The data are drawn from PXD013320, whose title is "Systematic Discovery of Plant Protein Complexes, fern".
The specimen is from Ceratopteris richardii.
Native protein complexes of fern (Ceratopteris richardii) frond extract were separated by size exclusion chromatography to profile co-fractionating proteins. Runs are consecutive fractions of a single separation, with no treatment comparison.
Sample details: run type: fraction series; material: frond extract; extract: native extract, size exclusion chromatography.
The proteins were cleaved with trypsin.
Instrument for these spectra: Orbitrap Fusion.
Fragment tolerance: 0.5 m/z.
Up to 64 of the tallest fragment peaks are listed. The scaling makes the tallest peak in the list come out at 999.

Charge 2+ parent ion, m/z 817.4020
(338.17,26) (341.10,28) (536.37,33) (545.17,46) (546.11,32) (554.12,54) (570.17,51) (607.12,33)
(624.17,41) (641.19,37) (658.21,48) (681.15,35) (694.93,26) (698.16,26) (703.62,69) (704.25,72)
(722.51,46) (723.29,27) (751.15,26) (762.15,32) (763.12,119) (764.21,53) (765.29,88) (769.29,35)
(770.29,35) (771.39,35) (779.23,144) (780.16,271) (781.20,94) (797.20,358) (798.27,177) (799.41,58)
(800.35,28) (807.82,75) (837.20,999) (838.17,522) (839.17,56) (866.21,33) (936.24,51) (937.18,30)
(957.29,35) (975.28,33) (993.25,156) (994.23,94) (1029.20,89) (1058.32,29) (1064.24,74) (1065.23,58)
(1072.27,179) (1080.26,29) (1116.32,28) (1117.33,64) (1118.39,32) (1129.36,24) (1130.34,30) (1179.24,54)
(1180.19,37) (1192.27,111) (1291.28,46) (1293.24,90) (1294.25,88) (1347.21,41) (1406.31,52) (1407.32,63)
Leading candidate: NILNDAGVPWSEYR
Confidence: 99%
Molecular formula: C73H108N20O23; Calculated mass: 1632.7896 Da; Explained intensity: 65%; Cleavages seen: 7 of 13; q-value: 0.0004
Labelled peaks:
(338.17,26)[unassigned] (341.10,28)[b3] (536.37,33)[unassigned] (545.17,46)[unassigned] (546.11,32)[unassigned] (554.12,54)[y4] (570.17,51)[b5] (607.12,33)[unassigned]
(624.17,41)[b6-NH3] (641.19,37)[b6] (658.21,48)[unassigned] (681.15,35)[b7-NH3] (694.93,26)[unassigned] (698.16,26)[b7] (703.62,69)[y12++] (704.25,72)[unassigned]
(722.51,46)[unassigned] (723.29,27)[unassigned] (751.15,26)[unassigned] (762.15,32)[unassigned] (763.12,119)[unassigned] (764.21,53)[unassigned] (765.29,88)[unassigned] (769.29,35)[unassigned]
(770.29,35)[unassigned] (771.39,35)[unassigned] (779.23,144)[b8-H2O] (780.16,271)[b8-NH3] (781.20,94)[b8-NH3 13C] (797.20,358)[b8] (798.27,177)[b8 13C] (799.41,58)[unassigned]
(800.35,28)[unassigned] (807.82,75)[unassigned] (837.20,999)[y6] (838.17,522)[y6 13C] (839.17,56)[unassigned] (866.21,33)[unassigned] (936.24,51)[y7] (937.18,30)[y7 13C]
(957.29,35)[unassigned] (975.28,33)[y8-H2O] (993.25,156)[y8] (994.23,94)[y8 13C] (1029.20,89)[unassigned] (1058.32,29)[unassigned] (1064.24,74)[y9] (1065.23,58)[y9 13C]
(1072.27,179)[unassigned] (1080.26,29)[b10] (1116.32,28)[unassigned] (1117.33,64)[unassigned] (1118.39,32)[unassigned] (1129.36,24)[unassigned] (1130.34,30)[unassigned] (1179.24,54)[unassigned]
(1180.19,37)[unassigned] (1192.27,111)[unassigned] (1291.28,46)[unassigned] (1293.24,90)[y11] (1294.25,88)[y11 13C] (1347.21,41)[unassigned] (1406.31,52)[unassigned] (1407.32,63)[unassigned]